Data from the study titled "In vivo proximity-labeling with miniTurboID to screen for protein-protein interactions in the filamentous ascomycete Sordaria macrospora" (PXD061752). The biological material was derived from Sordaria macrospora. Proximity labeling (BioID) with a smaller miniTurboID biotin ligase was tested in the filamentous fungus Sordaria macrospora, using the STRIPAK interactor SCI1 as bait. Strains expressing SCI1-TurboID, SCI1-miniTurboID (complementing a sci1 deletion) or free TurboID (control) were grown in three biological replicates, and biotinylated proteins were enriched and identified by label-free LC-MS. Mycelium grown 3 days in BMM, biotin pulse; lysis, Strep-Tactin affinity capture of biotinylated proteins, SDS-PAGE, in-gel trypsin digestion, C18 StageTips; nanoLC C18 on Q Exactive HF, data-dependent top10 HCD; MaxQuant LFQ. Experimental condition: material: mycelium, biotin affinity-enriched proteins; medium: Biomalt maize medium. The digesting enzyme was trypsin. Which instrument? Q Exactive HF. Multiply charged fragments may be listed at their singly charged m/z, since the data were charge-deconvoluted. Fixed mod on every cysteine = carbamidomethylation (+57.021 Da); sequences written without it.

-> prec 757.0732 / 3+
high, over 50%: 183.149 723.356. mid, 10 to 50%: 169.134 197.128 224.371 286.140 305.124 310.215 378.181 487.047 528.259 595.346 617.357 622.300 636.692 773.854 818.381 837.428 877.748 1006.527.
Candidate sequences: {"LGDPVLICGAGPIGLITMLCAK": 0.90}
Mods: only the fixed ones; Calculated monoisotopic mass: 2268.2044 Da; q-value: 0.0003; Protein: L-arabinitol 4-dehydrogenase (SMACR_01326, A0A8S8ZWD2); Location: 179-200; Taxon: Sordaria macrospora; Order not shown by the fragments: L1-D3, P4-L6, I7-I16, M18-L19, C20-K22
Peak annotations: 723.36: y6+, 595.35: b6+, 378.18: y3+, 197.13: internal-PV, 310.22: internal-PVL, 169.13: internal-PV-CO, 622.30: y5+, 286.14: b3+